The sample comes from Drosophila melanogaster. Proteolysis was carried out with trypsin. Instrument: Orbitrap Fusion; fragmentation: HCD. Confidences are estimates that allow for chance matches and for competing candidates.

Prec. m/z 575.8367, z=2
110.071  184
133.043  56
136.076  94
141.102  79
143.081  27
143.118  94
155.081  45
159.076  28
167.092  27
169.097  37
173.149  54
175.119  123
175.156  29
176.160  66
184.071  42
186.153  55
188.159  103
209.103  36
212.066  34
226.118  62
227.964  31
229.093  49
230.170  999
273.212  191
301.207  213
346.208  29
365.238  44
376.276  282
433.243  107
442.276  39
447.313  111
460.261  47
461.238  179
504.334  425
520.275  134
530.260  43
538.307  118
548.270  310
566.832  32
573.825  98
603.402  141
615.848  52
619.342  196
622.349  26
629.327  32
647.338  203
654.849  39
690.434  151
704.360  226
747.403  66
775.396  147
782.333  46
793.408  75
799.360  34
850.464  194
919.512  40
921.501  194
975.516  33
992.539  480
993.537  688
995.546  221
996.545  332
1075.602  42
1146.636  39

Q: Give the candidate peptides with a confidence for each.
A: (+229.16)-AC(+57.02)SVGAK(+229.16)
Confidence in the match: firm, 99%

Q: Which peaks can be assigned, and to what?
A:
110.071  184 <?>
133.043  56 <C(cam) immonium>
136.076  94 <?>
141.102  79 <?>
143.081  27 <?>
143.118  94 <?>
155.081  45 <?>
159.076  28 <?>
167.092  27 <?>
169.097  37 <?>
173.149  54 <?>
175.119  123 <?>
175.156  29 <?>
176.160  66 <?>
184.071  42 <?>
186.153  55 <?>
188.159  103 <?>
209.103  36 <?>
212.066  34 <?>
226.118  62 <?>
227.964  31 <?>
229.093  49 <?>
230.170  999 <intact tag>
273.212  191 <a1+>
301.207  213 <b1+>
346.208  29 <?>
365.238  44 <?>
376.276  282 <y1+>
433.243  107 <a2+>
442.276  39 <?>
447.313  111 <y2+>
460.261  47 <?>
461.238  179 <b2+>
504.334  425 <y3+>
520.275  134 <a3+>
530.260  43 <b3-H2O+>
538.307  118 <?>
548.270  310 <b3+>
566.832  32 <precursor-H2O++>
573.825  98 <?>
603.402  141 <y4+>
615.848  52 <?>
619.342  196 <a4+>
622.349  26 <?>
629.327  32 <b4-H2O+>
647.338  203 <b4+>
654.849  39 <?>
690.434  151 <y5+>
704.360  226 <b5+>
747.403  66 <a6+>
775.396  147 <b6+>
782.333  46 <?>
793.408  75 <?>
799.360  34 <?>
850.464  194 <y6+>
919.512  40 <?>
921.501  194 <?>
975.516  33 <?>
992.539  480 <?>
993.537  688 <?>
995.546  221 <?>
996.545  332 <?>
1075.602  42 <?>
1146.636  39 <?>

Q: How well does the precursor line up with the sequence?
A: Against the calculated m/z of 575.8364, the error is +0.6 ppm.

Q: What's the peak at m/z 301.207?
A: mz=301.207; ion=b1+; description=the first residue (A), charge 1+

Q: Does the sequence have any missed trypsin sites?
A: Missed sites: 0.

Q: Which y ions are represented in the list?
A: y1, y2, y3, y4, y5 and y6.